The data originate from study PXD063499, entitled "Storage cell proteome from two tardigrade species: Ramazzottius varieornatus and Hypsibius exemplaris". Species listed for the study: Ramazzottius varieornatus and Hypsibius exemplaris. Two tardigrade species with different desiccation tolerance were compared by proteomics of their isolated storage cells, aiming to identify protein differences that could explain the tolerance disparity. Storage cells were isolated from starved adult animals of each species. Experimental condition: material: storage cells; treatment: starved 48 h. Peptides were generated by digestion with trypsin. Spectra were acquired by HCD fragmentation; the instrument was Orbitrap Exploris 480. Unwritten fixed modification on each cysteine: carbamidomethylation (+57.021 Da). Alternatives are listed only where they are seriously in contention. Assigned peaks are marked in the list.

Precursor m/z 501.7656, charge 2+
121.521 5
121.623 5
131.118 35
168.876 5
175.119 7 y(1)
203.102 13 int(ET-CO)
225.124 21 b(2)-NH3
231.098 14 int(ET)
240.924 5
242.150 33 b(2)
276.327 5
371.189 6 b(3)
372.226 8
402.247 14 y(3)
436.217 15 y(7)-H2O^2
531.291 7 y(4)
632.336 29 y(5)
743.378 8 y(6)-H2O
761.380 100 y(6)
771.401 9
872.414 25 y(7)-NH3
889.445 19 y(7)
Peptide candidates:
1. LQETEVQR (secure, 99%)
Formula: C41H71N13O16
Explained intensity: 80%
Bonds covered: 6 of 7
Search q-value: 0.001
Source protein: Clathrin heavy chain (BV898_03990, A0A1W0X496)
Position in protein: 1618-1625
Organism: Hypsibius exemplaris